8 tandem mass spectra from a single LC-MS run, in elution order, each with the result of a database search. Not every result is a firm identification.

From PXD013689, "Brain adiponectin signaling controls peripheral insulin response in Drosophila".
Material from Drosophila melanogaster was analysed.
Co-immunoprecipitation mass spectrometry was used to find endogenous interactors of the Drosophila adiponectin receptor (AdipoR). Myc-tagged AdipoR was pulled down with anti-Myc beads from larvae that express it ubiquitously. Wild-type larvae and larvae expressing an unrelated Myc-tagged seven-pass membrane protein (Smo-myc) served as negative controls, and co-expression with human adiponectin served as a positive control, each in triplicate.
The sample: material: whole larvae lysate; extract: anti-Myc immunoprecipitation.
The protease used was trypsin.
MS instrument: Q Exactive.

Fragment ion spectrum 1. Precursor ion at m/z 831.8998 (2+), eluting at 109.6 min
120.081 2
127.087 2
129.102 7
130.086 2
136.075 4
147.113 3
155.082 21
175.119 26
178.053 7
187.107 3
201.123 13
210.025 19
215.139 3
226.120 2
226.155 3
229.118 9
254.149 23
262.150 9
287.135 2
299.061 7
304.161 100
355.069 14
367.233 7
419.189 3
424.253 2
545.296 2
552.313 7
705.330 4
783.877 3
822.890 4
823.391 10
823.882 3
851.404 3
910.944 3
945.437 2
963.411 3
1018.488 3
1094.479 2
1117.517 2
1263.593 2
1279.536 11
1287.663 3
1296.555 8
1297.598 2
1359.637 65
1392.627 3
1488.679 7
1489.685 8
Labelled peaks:
| m/z | ion |
|---|---|
| 175.12 | y1 |
| 304.16 | y2 |
| 419.19 | y3 |
| 851.40 | y6 |
| 1296.56 | y10 |
| 705.33 | y11 2+ |
| 155.08 | b2 |
| 254.15 | b3 |
| 367.23 | b4 |
| 424.25 | b5 |
| 552.31 | b6 |
| 1359.64 | b12 |
| 1488.68 | b13 |
| 287.14 | y2-NH3 |
| 963.41 | y7-NH3 |
| 1279.54 | y10-NH3 |
| 1392.63 | y11-NH3 |
| 127.09 | a2 |
| 226.16 | a3 |
| 822.89 | parent-H2O 2+ |
| 823.39 | parent-NH3 2+ |
| 120.08 | imm F |
| 1489.69 | b13 isotope |
Top hit: [Delta:H(2)C(2)]-AGVLGQMEEFRDER
Estimated probability: 0.85
Precursor error: +1.1 ppm | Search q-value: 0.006 | Order not shown by the fragments: A1-G2, M7-E8, E9-R11

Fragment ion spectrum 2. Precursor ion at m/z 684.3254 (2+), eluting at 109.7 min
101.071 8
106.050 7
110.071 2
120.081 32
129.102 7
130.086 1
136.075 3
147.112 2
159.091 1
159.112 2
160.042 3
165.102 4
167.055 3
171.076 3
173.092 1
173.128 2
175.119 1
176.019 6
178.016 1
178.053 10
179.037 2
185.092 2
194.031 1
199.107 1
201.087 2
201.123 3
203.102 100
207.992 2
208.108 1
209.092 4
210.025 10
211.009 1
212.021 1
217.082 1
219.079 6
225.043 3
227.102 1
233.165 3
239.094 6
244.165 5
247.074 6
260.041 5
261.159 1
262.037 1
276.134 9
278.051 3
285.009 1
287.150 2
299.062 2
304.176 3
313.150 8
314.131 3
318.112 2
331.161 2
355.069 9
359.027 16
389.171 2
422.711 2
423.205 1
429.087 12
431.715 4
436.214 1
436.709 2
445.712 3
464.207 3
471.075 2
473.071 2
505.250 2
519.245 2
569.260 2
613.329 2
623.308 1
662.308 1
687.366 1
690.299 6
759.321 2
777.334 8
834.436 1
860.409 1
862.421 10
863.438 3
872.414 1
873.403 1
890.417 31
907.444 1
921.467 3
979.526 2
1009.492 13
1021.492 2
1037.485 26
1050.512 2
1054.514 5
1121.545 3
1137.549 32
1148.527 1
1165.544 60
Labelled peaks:
| m/z | ion |
|---|---|
| 106.05 | y1 |
| 203.10 | y2 |
| 331.16 | y3 |
| 304.18 | b2 |
| 464.21 | b3 |
| 690.30 | b5 |
| 777.33 | b6 |
| 389.17 | b6 2+ |
| 890.42 | b7 |
| 445.71 | b7 2+ |
| 1037.49 | b8 |
| 519.25 | b8 2+ |
| 1165.54 | b9 |
| 185.09 | y2-H2O |
| 313.15 | y3-H2O |
| 314.13 | y3-NH3 |
| 287.15 | b2-NH3 |
| 759.32 | b6-H2O |
| 872.41 | b7-H2O |
| 436.71 | b7-H2O 2+ |
| 1148.53 | b9-NH3 |
| 436.21 | a3 |
| 662.31 | a5 |
| 862.42 | a7 |
| 1009.49 | a8 |
| 1137.55 | a9 |
| 173.13 | internal SL-CO |
| 199.11 | internal PE-CO |
| 201.12 | internal SL |
| 209.09 | internal PE-H2O |
| 217.08 | internal ES |
| 227.10 | internal PE |
| 233.17 | internal LF-CO |
| 261.16 | internal LF |
| 276.13 | internal FQ |
| 101.07 | imm Q |
| 120.08 | imm F |
Top hit: FRC[Carbamidomethyl]PESLFQPS
Estimated probability: 0.99
Chemical formula: C61H90N16O18S | Precursor error: +1.7 ppm | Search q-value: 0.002 | Order not shown by the fragments: F1-R2, P4-E5

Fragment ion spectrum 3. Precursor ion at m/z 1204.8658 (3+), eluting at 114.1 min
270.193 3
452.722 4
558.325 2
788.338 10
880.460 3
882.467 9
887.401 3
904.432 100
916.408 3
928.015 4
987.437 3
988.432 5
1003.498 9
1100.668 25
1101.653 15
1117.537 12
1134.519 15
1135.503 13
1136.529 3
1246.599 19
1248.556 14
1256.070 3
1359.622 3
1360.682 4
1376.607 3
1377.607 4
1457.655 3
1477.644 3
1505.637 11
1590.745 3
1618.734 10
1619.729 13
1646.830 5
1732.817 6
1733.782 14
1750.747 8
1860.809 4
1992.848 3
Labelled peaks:
| m/z | ion |
|---|---|
| 904.43 | y8 |
| 452.72 | y8 2+ |
| 1003.50 | y9 |
| 1117.54 | y10 |
| 1246.60 | y11 |
| 270.19 | b2 |
| 788.34 | b7 |
| 916.41 | b8 |
| 987.44 | b9 |
| 1134.52 | b10 |
| 1248.56 | b11 |
| 1376.61 | b12 |
| 1505.64 | b13 |
| 1618.73 | b14 |
| 1860.81 | b16 |
| 887.40 | y8-NH3 |
| 1457.66 | y13-NH3 |
| 1590.75 | a14 |
| 1377.61 | b12 isotope |
| 1619.73 | b14 isotope |
Top hit: RIGC[Carbamidomethyl]GEDQAFNQELNQC[Carbamidomethyl]DDIENVPNC[Carbamidomethyl]SSAIR isolated at M+3
Estimated probability: 0.65
Alternative assignments: RIGC[Carbamidomethyl]GEDQAFNQELN[Deamidated]QC[Carbamidomethyl]DDIENVPNC[Carbamidomethyl]SSAIR isolated at M+2, probability 0.20

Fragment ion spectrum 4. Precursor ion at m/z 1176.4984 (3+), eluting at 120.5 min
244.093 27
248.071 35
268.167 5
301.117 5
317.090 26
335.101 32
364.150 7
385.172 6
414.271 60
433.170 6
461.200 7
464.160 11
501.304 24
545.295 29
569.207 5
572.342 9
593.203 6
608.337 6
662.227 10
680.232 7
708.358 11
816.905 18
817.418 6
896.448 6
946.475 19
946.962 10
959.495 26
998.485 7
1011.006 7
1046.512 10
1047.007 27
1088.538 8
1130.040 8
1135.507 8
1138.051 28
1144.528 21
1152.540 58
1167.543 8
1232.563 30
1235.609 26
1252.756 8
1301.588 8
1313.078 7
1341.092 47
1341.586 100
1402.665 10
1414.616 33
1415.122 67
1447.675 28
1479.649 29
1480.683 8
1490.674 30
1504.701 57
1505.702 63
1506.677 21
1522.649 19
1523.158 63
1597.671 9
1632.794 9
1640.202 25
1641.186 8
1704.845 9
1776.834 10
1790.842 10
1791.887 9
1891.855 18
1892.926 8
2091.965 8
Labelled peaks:
| m/z | ion |
|---|---|
| 414.27 | y4 |
| 501.30 | y5 |
| 572.34 | y6 |
| 959.50 | y10 |
| 1088.54 | y11 |
| 1235.61 | y12 |
| 1447.68 | y14 |
| 1504.70 | y15 |
| 1632.79 | y16 |
| 816.91 | y16 2+ |
| 1790.84 | y18 |
| 946.48 | y19 2+ |
| 1011.01 | y20 2+ |
| 2091.97 | y21 |
| 1046.51 | y21 2+ |
| 1152.54 | y23 2+ |
| 1232.56 | y24 2+ |
| 1341.09 | y26 2+ |
| 1414.62 | y27 2+ |
| 1522.65 | y29 2+ |
| 248.07 | b2 |
| 335.10 | b3 |
| 569.21 | b5 |
| 317.09 | b3-H2O |
| 464.16 | b4-H2O |
| 680.23 | b6-H2O |
| 268.17 | internal PVA |
| 364.15 | internal FSE |
| 1047.01 | y21 2+ isotope |
| 1341.59 | y26 2+ isotope |
| 1415.12 | y27 2+ isotope |
| 1505.70 | y15 isotope |
| 1523.16 | y29 2+ isotope |
Top hit: SC[Carbamidomethyl]SFSEFGC[Carbamidomethyl]C[Carbamidomethyl]PDAETSAKGPDFEGC[Carbamidomethyl]GLASPVAK isolated at M+2
Estimated probability: 0.99
Chemical formula: C147H221N39O54S4 | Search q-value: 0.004 | Order not shown by the fragments: S1-C2, G8-C9, P11-D12, S16-A17, P20-D21, G24-L27, P30-K33

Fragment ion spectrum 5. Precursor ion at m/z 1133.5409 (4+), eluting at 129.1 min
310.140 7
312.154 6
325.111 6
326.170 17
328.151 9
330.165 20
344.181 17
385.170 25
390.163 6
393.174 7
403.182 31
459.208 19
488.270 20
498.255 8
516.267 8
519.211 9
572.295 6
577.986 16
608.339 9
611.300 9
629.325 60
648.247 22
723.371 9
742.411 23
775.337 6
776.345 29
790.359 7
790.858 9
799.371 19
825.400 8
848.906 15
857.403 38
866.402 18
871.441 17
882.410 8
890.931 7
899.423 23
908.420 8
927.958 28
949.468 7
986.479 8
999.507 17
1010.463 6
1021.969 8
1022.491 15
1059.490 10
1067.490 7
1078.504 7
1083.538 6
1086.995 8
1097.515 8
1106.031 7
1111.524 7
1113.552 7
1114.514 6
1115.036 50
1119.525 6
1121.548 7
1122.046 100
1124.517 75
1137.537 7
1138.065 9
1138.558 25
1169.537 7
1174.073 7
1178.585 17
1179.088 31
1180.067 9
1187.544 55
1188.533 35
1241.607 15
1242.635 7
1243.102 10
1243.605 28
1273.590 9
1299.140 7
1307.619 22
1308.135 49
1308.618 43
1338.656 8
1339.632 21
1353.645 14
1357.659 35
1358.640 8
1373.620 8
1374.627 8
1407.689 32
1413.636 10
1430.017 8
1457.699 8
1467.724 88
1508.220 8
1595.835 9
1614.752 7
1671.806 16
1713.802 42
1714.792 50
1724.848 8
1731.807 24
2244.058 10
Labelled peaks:
| m/z | ion |
|---|---|
| 629.33 | y5 |
| 742.41 | y6 |
| 871.44 | y7 |
| 999.51 | y8 |
| 1308.62 | y21 2+ |
| 1430.02 | y36 3+ |
| 344.18 | b3 |
| 572.30 | b5 |
| 1059.49 | b9 |
| 1187.54 | b10 |
| 1413.64 | b12 |
| 1714.79 | b15 |
| 908.42 | b16 2+ |
| 1022.49 | b18 2+ |
| 1087.00 | b19 2+ |
| 1353.65 | y11-NH3 |
| 1121.55 | y18-NH3 2+ |
| 326.17 | b3-H2O |
| 1169.54 | b10-H2O |
| 799.37 | b14-H2O 2+ |
| 848.91 | b15-H2O 2+ |
| 899.42 | b16-H2O 2+ |
| 1078.50 | b19-NH3 2+ |
| 310.14 | internal PET-H2O |
| 312.15 | internal ETV-H2O |
| 328.15 | internal PET |
| 330.17 | internal ETV |
| 390.16 | internal PYE |
| 459.21 | internal ETVE |
| 519.21 | internal PYEE |
| 648.25 | internal PYEEE |
| 776.35 | internal PYEEEK |
| 1122.05 | y18-NH3 2+ isotope |
Top hit: IETVEEDDKQPETTVTVEEVPYEEEKLEEIQELPEEVR isolated at M+1
Estimated probability: 0.60
Alternative assignments: IETVEEDDKQPETTVTVEEVPYEEEKLEEIQ[Deamidated]ELPEEVR, probability 0.10

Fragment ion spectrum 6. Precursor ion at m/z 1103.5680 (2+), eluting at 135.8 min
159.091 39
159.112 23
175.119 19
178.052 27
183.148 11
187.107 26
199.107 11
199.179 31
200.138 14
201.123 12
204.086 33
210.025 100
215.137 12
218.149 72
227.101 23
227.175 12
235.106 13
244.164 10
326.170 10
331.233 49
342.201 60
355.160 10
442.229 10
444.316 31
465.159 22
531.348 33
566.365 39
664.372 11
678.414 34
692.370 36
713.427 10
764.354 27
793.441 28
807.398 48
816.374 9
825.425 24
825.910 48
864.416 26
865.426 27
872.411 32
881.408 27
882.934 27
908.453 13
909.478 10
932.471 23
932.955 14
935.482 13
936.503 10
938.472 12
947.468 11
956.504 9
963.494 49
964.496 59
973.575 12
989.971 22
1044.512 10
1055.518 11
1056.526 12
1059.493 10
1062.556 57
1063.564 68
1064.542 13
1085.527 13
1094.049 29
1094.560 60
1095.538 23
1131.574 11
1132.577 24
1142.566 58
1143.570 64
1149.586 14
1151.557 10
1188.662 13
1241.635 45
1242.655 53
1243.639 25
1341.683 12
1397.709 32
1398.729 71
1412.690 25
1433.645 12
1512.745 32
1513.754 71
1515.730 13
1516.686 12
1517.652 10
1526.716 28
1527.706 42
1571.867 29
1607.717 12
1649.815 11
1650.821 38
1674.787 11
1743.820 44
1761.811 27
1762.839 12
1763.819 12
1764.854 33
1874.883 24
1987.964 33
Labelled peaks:
| m/z | ion |
|---|---|
| 218.15 | y2 |
| 331.23 | y3 |
| 444.32 | y4 |
| 531.35 | y5 |
| 678.41 | y6 |
| 793.44 | y7 |
| 1142.57 | y10 |
| 1241.64 | y11 |
| 1512.75 | y14 |
| 1649.82 | y15 |
| 227.18 | b2 |
| 342.20 | b3 |
| 692.37 | b6 |
| 807.40 | b7 |
| 864.42 | b8 |
| 963.49 | b9 |
| 1062.56 | b10 |
| 1149.59 | b11 |
| 1526.72 | b14 |
| 200.14 | y2-H2O |
| 201.12 | y2-NH3 |
| 1131.57 | b11-H2O |
| 199.18 | a2 |
| 664.37 | a6 |
| 1094.05 | parent-NH3 2+ |
| 442.23 | internal LDVN |
| 465.16 | internal SFDD |
| 865.43 | b8 isotope |
| 964.50 | b9 isotope |
| 1063.56 | b10 isotope |
| 1094.56 | parent-NH3 2+ isotope |
| 1132.58 | b11-H2O isotope |
| 1143.57 | y10 isotope |
| 1513.75 | y14 isotope |
| 1527.71 | b14 isotope |
| 1650.82 | y15 isotope |
Top hit: ILDVNHDGVVSFDDFSLLAK isolated at M+2
Estimated probability: 0.99
Chemical formula: C100H154N24O32 | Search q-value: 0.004 | Order not shown by the fragments: V4-N5, F12-D13, A19-K20

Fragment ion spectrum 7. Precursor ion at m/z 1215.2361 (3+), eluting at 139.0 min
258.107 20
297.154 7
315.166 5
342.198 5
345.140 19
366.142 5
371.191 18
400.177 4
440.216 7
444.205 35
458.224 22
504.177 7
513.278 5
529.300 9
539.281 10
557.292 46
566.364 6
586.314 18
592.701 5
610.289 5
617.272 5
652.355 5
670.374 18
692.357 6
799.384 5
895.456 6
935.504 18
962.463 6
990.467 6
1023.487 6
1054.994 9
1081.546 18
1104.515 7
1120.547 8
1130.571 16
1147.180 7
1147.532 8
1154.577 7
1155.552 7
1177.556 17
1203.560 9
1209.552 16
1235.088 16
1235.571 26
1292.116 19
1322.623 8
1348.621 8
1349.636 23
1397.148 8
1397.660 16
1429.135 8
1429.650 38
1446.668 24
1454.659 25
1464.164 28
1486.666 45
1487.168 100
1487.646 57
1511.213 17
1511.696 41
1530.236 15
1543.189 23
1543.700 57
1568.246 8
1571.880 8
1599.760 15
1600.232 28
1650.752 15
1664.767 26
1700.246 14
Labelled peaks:
| m/z | ion |
|---|---|
| 586.31 | y6 |
| 1446.67 | y13 |
| 1177.56 | y21 2+ |
| 1235.09 | y22 2+ |
| 1429.14 | y25 2+ |
| 1486.67 | y26 2+ |
| 1543.19 | y27 2+ |
| 1599.76 | y28 2+ |
| 315.17 | b3 |
| 444.21 | b4 |
| 557.29 | b5 |
| 670.37 | b6 |
| 1154.58 | y11-CH4SO |
| 1429.65 | y13-NH3 |
| 1397.15 | y25-CH4SO 2+ |
| 1454.66 | y26-CH4SO 2+ |
| 297.15 | b3-H2O |
| 539.28 | b5-H2O |
| 652.36 | b6-H2O |
| 1155.55 | b10-H2O |
| 1203.56 | b21-H2O 2+ |
| 342.20 | internal LID |
| 345.14 | internal SQE |
| 371.19 | internal QEL |
| 458.22 | internal SQEL |
| 504.18 | internal IDC[Carbamidomethyl]D |
| 1397.66 | y25-CH4SO 2+ isotope |
| 1487.17 | y26 2+ isotope |
| 1543.70 | y27 2+ isotope |
Top hit: VSQELIDC[Carbamidomethyl]DIDFVEDTTSKVEEEARM[Oxidation]PPASSK isolated at M+2
Estimated probability: 0.85
Chemical formula: C152H245N39O60S2 | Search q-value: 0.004 | Order not shown by the fragments: V1-Q3, C8-I10, F12-K19, V20-M26, P27-K32

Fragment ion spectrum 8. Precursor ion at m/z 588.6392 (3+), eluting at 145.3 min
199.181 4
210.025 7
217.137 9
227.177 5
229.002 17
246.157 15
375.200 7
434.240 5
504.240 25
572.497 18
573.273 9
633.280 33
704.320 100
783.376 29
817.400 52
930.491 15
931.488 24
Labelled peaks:
| m/z | ion |
|---|---|
| 375.20 | y3 |
| 504.24 | y4 |
| 633.28 | y5 |
| 704.32 | y6 |
| 817.40 | y7 |
Top hit: ENNVYKAKLAEQ[Deamidated]AER
Estimated probability: 0.90
Chemical formula: C75H122N22O27 | Precursor error: +6.1 ppm | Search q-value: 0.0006 | Order not shown by the fragments: E1-K8, A13-R15